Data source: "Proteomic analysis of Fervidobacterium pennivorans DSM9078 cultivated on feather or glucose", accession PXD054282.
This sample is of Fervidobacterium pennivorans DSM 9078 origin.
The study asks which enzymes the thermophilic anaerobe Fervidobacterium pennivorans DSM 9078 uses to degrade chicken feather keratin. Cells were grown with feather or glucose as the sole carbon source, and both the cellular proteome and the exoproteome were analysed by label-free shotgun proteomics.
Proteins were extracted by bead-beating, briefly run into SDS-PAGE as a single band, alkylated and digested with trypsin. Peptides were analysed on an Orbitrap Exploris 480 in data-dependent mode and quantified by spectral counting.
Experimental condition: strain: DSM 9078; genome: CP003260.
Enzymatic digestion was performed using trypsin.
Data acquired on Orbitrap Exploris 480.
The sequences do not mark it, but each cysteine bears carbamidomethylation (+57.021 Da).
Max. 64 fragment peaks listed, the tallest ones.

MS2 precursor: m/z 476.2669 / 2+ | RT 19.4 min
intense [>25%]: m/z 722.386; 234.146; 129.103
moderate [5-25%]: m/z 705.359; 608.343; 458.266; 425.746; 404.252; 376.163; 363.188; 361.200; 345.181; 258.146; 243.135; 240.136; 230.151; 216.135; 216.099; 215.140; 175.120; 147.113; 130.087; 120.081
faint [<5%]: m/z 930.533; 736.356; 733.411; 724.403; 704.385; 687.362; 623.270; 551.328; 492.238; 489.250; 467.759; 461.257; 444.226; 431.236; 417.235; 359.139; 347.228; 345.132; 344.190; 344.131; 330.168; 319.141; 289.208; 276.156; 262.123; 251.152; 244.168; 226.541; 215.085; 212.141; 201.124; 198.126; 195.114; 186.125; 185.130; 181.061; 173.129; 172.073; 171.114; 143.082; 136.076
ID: TKNGFGISK (99%)
Molecular formula: C42H70N12O13
Theoretical neutral mass: 950.5185 Da
Error: +0.8 ppm
Bonds covered: 7 of 8
Taxon: Fervidobacterium pennivorans
Neutral mass: 950.519 Da
Cleavage: one end was not made by the enzyme
Order not fixed by the main ion series: G4-F5
Explained peaks:
  129.103 y1-H2O
  234.146 y2
  722.386 y7
  147.113 y1
  216.135 y2-H2O
  230.151 b2
  608.343 y6
  130.087 y1-NH3
  425.746 y8(2+)
  376.163 internal-NGFG
  705.359 y7-NH3
  240.136 internal-GIS-H2O
  258.146 internal-GIS
  404.252 y4
  120.081 Imm-F
  212.141 b2-H2O
  201.124 internal-IS
  319.141 internal-NGF
  344.190 b3
  417.235 y8-NH3(2+)
  173.129 internal-IS-CO
  467.759 prec-NH3(2+)
  172.073 internal-NG
  171.114 internal-GI
  347.228 y3